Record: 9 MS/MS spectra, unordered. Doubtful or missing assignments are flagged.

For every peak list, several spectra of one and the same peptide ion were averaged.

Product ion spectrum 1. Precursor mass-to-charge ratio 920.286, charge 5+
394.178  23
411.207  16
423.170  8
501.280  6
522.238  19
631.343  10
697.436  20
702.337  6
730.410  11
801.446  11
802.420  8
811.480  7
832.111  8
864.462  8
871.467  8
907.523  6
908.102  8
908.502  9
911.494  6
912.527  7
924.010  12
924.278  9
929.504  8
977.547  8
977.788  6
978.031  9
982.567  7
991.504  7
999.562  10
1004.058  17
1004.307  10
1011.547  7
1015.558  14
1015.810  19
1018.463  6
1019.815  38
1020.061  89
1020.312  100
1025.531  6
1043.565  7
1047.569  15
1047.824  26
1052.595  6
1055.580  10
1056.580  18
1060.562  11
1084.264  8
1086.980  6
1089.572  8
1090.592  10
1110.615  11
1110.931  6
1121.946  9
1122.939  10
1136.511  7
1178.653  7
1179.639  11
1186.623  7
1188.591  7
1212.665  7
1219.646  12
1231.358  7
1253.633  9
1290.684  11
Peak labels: {"y6": 697.436, "y7 +N": 811.480, "y8 +T": 912.527, "y9 +S": 999.562, "y10 +G": 1056.580, "y11 +Y": 1219.646, "y12 +A": 1290.684, "y17++": 908.502, "y21++": 1090.592, "y32+++": 1084.264, "y33+++ +I": 1121.946, "y35+++ +GI": 1178.653, "y37+++ +GT": 1231.358, "b3 +VFM(ox)": 394.178, "b4 +Q": 522.238, "b32+++": 1060.562, "internal-FM(ox)Q": 423.170}
First choice: VFM(ox)QPASEGTGIIAGGAM(ox)RAVLEVAGVHNVLAKAYGSTNPINVVR (0.90)
Mods: oxidation on M3 and oxidation on M18
Matched intensity: 24%
Protein: Small ribosomal subunit protein uS5 (rpsE, P0A7W1)
Residues: 94-138

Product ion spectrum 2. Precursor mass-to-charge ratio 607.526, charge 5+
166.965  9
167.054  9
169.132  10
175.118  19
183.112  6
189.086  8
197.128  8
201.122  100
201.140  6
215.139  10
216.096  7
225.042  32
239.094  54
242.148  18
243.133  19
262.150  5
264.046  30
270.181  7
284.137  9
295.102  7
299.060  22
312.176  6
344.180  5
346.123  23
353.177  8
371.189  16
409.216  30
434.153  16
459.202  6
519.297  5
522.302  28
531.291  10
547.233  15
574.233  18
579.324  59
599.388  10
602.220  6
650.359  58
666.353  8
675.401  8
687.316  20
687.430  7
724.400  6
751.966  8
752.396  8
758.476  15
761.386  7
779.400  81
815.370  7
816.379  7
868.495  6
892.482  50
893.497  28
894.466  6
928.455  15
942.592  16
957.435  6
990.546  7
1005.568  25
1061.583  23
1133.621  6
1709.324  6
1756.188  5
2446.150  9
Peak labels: {"y1 +R": 175.118, "y2 +H": 312.176, "y5 +HLI": 675.401, "y8 +SEV": 990.546, "y9 +A": 1061.583, "y9++": 531.291, "b3 +VAV": 270.181, "y10-NH3++": 579.324, "b9-H2O": 752.396}
First choice: VAVIGGGN(deam)TAVEEALYLSNIASEVHLIHR (0.40) or VAVIGGGNTAVEEALYLSN(deam)IASEVHLIHR (0.20)
The fragments leave the site open.

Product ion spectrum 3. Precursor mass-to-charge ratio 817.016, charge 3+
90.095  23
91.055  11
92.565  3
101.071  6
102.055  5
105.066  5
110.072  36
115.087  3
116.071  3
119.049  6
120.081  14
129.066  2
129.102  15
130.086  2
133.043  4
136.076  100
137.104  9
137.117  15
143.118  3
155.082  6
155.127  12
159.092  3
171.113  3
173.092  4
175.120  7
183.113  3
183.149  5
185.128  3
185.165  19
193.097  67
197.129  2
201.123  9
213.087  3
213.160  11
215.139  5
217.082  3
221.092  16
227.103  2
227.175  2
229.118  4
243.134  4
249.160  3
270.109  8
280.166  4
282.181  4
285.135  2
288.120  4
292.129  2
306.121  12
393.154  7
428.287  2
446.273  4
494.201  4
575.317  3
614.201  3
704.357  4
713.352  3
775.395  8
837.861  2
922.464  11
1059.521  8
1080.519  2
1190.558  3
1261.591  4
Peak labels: {"y1 +R": 175.120, "y4 +LTG": 446.273, "y5 +E": 575.317, "y6 +E": 704.357, "y7 +A": 775.395, "y8 +F": 922.464, "y9 +H": 1059.521, "y10 +M": 1190.558, "y11 +A": 1261.591, "b2 +VL": 213.160, "b3-H2O": 282.181, "a2": 185.165, "immonium E": 102.055, "immonium H": 110.072, "immonium F": 120.081, "immonium C(cam)": 133.043}
First choice: VLSC(cam)GN(deam)GGSHCDAMHFAEELTGR (0.90)
Mods: carbamidomethylation on C4 and deamidation on N6
Matched intensity: 26%
Protein: Phosphoheptose isomerase (gmhA, P63224)
Residues: 47-69

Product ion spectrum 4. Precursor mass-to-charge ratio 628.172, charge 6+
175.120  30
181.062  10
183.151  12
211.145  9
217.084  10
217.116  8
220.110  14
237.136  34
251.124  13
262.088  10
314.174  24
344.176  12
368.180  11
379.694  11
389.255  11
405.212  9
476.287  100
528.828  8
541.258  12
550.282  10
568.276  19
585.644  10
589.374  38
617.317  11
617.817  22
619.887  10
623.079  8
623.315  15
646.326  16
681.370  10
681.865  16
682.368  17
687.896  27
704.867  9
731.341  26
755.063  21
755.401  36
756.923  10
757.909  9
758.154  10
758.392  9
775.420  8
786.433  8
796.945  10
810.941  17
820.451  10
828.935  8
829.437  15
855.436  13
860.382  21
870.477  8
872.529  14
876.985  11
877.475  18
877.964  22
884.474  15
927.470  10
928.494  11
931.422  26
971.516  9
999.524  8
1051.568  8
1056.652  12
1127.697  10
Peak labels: {"y1 +R": 175.120, "y3 +TL": 389.255, "y4 +S": 476.287, "y5 +I": 589.374, "b2 +VH": 237.136, "b3 +M": 368.180, "b4++ +A": 220.110, "b8": 927.470, "b13++": 704.867}
First choice: VHMAHITHPLVGDPVYGGRPRPPKGASEAFISTLR (0.90)
Mods: none
Matched intensity: 26%
Protein: Ribosomal large subunit pseudouridine synthase D (rluD, P33643)
Residues: 238-272

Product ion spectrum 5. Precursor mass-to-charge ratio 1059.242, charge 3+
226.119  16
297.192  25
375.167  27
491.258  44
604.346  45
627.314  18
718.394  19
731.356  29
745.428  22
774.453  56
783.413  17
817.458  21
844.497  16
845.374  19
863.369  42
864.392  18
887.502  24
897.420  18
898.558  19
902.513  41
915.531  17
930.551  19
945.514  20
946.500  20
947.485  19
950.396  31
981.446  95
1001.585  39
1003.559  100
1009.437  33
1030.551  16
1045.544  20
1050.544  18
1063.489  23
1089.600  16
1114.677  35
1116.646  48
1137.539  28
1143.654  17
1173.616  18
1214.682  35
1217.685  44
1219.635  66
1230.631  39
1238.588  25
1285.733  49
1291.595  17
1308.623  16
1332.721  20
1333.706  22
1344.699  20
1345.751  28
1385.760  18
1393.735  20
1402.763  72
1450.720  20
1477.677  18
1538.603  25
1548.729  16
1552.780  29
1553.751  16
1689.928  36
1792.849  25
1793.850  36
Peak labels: {"y5": 491.258, "y6 +I": 604.346, "y8 +GI": 774.453, "y9 +Q": 902.513, "y10 +T": 1003.559, "y11 +I": 1116.646, "y12 +T": 1217.685, "y13 +Q": 1345.751, "y14 +G": 1402.763, "b7": 718.394, "b8 +V": 817.458, "b9 +L": 930.551, "b10 +A": 1001.585, "b11 +I": 1114.677, "b13 +GN": 1285.733, "b20++": 1030.551, "y14-NH3": 1385.760, "internal-NPY": 375.167}
First choice: VPHIGDVVLAIGNPYN(deam)LGQTITQGIISATGR (0.80) or VPHIGDVVLAIGN(deam)PYNLGQTITQGIISATGR (0.20)
The fragments leave the site open.
Protein: Serine endoprotease DegS (degS, P0AEE3)
Residues: 148-178

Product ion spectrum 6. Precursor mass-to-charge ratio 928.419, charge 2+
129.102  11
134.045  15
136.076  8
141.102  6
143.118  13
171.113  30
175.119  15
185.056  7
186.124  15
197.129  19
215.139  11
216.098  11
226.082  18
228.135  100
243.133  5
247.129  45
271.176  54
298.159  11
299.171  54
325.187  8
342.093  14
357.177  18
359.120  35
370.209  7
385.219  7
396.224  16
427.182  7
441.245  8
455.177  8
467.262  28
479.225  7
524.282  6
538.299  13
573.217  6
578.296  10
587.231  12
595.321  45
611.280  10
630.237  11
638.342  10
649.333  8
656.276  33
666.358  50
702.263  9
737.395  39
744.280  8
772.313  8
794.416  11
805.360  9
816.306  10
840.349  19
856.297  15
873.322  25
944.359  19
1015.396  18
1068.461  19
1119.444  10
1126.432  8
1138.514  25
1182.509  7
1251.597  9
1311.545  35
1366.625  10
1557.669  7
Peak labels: {"y1 +D": 134.045, "y2 +L": 247.129, "y10": 1119.444, "y15": 1557.669, "b2 +VA": 171.113, "b3 +G": 228.135, "b4 +A": 299.171, "b5 +P": 396.224, "b6 +A": 467.262, "b7 +Q": 595.321, "b8 +A": 666.358, "b9 +A": 737.395, "b10 +G": 794.416, "b13 +NN(deam)D": 1138.514, "b14 +L": 1251.597, "b15 +D": 1366.625, "y5-H2O": 587.231, "b7-NH3": 578.296, "b8-NH3": 649.333, "a2": 143.118, "a4": 271.176, "internal-EL-CO": 215.139, "internal-EL": 243.133, "internal-NEL": 357.177, "internal-DNE": 359.120}
First choice: VAGAPAQAAGNN(deam)DLDNELD (0.55) or VAGAPAQAAGN(deam)NDLDNELD (0.45)
The fragments leave the site open.
Protein: PTS system mannose-specific EIIC component (manY, P69801)
Residues: 248-266

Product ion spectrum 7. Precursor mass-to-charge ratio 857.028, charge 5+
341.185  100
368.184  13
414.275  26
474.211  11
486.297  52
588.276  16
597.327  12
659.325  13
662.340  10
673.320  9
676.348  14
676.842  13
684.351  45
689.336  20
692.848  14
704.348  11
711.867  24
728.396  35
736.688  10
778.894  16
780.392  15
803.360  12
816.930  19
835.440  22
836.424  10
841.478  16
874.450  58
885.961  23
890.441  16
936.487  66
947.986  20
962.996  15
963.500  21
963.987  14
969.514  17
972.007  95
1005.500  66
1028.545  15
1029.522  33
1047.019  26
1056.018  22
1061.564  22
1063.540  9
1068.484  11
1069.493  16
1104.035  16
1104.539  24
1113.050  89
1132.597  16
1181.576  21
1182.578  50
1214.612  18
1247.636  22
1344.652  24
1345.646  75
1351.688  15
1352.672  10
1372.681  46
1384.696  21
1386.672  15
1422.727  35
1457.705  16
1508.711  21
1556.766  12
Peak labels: {"y4": 486.297, "y6 +NQ": 728.396, "y7 +I": 841.478, "y9 +GY": 1061.564, "y10 +A": 1132.597, "y11 +D": 1247.636, "y12 +H": 1384.696, "y12++": 692.848, "y14 +TA": 1556.766, "y14++": 778.894, "y15++ +I": 835.440, "y16++ +T": 885.961, "y17++ +T": 936.487, "y18++ +A": 972.007, "y19++ +I": 1028.545, "b11": 1214.612, "b12 +H": 1351.688, "b12++": 676.348, "b13 +A": 1422.727, "b13++": 711.867, "b15++ +PL": 816.930, "b16++ +D": 874.450, "b17++ +F": 947.986, "b18++ +D": 1005.500, "b19++ +T": 1056.018, "b19+++": 704.348, "b21+++ +N(deam)I": 780.392, "y5-NH3": 597.327, "y18-H2O++": 962.996, "y18-NH3++": 963.500, "y25-H2O++": 1372.681, "b19-H2O++": 1047.019, "b20-H2O++": 1104.539, "internal-PLDFD": 588.276, "b12++ 13C": 676.842, "y18-NH3++ 13C": 963.987, "b12 13C": 1352.672}
First choice: VMEGIRIENATHAPLDFDTN(deam)IATTITAHDAGYINQPLEK (0.99)
Mods: deamidation on N20
Matched intensity: 58%

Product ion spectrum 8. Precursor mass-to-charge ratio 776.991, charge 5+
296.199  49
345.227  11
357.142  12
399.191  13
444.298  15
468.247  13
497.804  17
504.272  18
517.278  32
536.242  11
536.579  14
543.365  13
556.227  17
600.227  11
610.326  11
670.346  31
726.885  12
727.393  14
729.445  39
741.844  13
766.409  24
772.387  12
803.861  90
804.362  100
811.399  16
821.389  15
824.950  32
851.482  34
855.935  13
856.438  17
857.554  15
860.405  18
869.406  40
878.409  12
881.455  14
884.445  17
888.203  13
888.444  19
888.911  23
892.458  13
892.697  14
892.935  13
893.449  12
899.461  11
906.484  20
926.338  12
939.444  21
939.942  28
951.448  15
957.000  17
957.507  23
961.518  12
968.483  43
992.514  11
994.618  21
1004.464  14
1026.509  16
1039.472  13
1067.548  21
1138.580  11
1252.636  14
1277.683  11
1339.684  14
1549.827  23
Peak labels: {"y3 +LGR": 345.227, "y4 +V": 444.298, "y5 +V": 543.365, "y6 +W": 729.445, "y8++ +HK": 497.804, "y11 +DDD": 1339.684, "y12++ +I": 726.885, "y13 +P": 1549.827, "y13+++": 517.278, "y14++ +V": 824.950, "y15++ +Y": 906.484, "y16++ +T": 957.000, "y17++ +A": 992.514, "b7": 670.346, "y13-H2O++": 766.409, "b3-H2O": 296.199, "b19-H2O++": 1026.509, "internal-PGSD": 357.142, "internal-PIDDD": 556.227, "y12++ 13C": 727.393, "y16++ 13C": 957.507}
First choice: VTIPGSDN(deam)EYYKVTLDTATYVPIDDDHKWVVLGR (0.90)
Mods: deamidation on N8
Matched intensity: 34%
Protein: Outer membrane protein assembly factor BamA (bamA, P0A940)
Residues: 599-632

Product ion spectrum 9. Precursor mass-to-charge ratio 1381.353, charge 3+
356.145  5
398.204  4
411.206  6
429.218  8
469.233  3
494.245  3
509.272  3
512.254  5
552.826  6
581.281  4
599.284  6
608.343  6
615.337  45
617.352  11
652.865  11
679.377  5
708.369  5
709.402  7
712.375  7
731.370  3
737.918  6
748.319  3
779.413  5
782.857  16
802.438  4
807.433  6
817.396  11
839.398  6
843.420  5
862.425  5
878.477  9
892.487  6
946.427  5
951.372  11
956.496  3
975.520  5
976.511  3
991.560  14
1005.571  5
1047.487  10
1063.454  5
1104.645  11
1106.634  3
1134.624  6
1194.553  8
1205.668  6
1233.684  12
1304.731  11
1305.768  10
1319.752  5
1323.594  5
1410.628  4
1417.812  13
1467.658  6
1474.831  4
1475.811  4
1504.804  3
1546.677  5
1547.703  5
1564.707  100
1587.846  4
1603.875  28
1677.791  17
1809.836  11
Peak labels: {"y5": 615.337, "y7 +SD": 817.396, "y9 +TE": 1047.487, "y10 +F": 1194.553, "y11 +E": 1323.594, "y12 +S": 1410.628, "y13 +G": 1467.658, "y14 +P": 1564.707, "y14++": 782.857, "y15 +L": 1677.791, "y15++": 839.398, "b4": 398.204, "b6 +PI": 608.343, "b7 +A": 679.377, "b15": 1475.811, "b9-NH3": 862.425, "b10-NH3": 975.520, "internal-PEE": 356.145, "internal-PMLS": 429.218, "internal-PEEI": 469.233, "internal-PSNPI": 509.272, "b10-NH3 13C": 976.511}
First choice: VPSNPIAQ(deam)ALLEALGEPMLSTSLMLPGSEFTESDPEEIK (0.55) or VPSN(deam)PIAQALLEALGEPMLSTSLMLPGSEFTESDPEEIK (0.35)
The fragments leave the site open.
Protein: Uncharacterized protein YciO (yciO, P0AFR4)
Residues: 123-161

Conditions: Taxonomy: Escherichia coli. Precursors were fragmented using HCD.